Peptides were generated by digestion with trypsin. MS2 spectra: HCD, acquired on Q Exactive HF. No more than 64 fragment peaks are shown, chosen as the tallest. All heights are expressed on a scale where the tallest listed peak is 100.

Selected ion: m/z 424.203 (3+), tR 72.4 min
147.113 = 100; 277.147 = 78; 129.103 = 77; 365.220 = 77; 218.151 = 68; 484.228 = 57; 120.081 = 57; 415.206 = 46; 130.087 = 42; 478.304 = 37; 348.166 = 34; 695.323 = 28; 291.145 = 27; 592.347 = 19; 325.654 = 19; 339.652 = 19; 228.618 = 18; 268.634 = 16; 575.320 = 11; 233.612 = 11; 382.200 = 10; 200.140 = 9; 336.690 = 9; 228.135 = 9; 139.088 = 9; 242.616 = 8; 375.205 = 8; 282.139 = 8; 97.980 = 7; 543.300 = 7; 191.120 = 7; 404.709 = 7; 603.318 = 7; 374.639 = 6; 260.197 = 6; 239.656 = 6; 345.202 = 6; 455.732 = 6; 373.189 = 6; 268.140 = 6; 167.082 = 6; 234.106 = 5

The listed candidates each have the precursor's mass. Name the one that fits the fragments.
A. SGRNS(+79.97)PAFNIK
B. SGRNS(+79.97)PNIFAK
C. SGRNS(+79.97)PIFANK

Select B (SGRNS(+79.97)PNIFAK). Tally of matched b and y ions: 5 for A, 8 for B and 4 for C.

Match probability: 95%
What each peak is:
* 147.113 = y1
* 218.151 = y2
* 365.220 = y3
* 478.304 = y4
* 239.656 = y4^2
* 592.347 = y5
* 345.202 = y6^2
* 415.206 = b4
* 129.103 = y1-H2O
* 130.087 = y1-NH3
* 200.140 = y2-H2O
* 575.320 = y5-NH3
* 336.690 = y6-NH3^2
* 543.300 = y10-H3PO4^2
* 484.228 = b5-H3PO4
* 242.616 = b5-H3PO4^2
* 291.145 = b6-H3PO4^2
* 695.323 = b7-H3PO4
* 348.166 = b7-H3PO4^2
* 404.709 = b8-H3PO4^2
* 228.135 = int. NI
* 375.205 = int. NIF
* 120.081 = immonium F